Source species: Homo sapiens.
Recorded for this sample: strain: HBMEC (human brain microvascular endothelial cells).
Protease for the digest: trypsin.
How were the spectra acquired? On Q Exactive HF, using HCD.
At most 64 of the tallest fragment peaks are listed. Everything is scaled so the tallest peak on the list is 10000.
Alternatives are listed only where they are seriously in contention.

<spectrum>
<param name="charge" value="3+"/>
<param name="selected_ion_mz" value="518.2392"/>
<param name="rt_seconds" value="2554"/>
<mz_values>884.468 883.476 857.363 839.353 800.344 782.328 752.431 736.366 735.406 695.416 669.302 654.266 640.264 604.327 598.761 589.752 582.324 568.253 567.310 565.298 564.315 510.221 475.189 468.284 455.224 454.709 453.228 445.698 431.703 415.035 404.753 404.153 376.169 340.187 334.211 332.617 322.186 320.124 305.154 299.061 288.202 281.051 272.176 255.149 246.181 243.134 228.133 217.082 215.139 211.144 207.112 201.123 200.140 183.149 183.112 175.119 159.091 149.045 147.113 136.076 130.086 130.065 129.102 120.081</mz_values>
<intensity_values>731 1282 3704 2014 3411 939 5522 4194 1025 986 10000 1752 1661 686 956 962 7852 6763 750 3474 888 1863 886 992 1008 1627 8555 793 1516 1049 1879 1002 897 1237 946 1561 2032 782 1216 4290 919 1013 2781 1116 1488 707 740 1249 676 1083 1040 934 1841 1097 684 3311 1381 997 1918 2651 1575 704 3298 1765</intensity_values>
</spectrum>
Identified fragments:
147.113 y1+ +K
246.181 y2+ +V
604.327 y6+
598.761 y11++
228.133 b2+ +NL
129.102 y1-H2O+
130.086 y1-NH3+
589.752 y11-H2O++
200.140 a2+
159.091 Imm-W
Rank 1: NLEPEWAAAASEVK + a calcium ion in place of two protons (+37.947 Da) (site open), toss-up